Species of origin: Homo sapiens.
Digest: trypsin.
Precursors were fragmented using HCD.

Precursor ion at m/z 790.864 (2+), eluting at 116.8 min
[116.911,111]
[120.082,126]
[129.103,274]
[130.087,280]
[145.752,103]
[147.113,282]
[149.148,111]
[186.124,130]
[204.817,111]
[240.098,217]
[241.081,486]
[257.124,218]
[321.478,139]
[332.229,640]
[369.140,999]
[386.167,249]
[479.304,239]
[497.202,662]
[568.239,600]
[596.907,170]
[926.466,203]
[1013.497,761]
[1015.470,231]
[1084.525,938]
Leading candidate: (-17.03)-QEQQASC(+57.02)TWFGKK (high, 99%)
Modified residues: cyclisation to pyroglutamate on the N-terminus and carbamidomethylation on C7
Calculated monoisotopic mass: 1579.7089 Da
Bond coverage: 8 of 12
From protein: Peripheral plasma membrane protein CASK (CASK, O14936)
Location: 692-704
Order not shown by the fragments: Q1-E2, C7-W9, G11-K12
Explained peaks:
- 147.113: y(1)
- 332.229: y(3)
- 479.304: y(4)
- 926.466: y(7)
- 1013.497: y(8)
- 1084.525: y(9)
- 241.081: b(2)
- 369.140: b(3)
- 497.202: b(4)
- 568.239: b(5)
- 129.103: y(1)-18
- 130.087: y(1)-17
- 186.124: internal GK
- 257.124: internal QQ
- 386.167: internal EQQ
- 120.082: imm F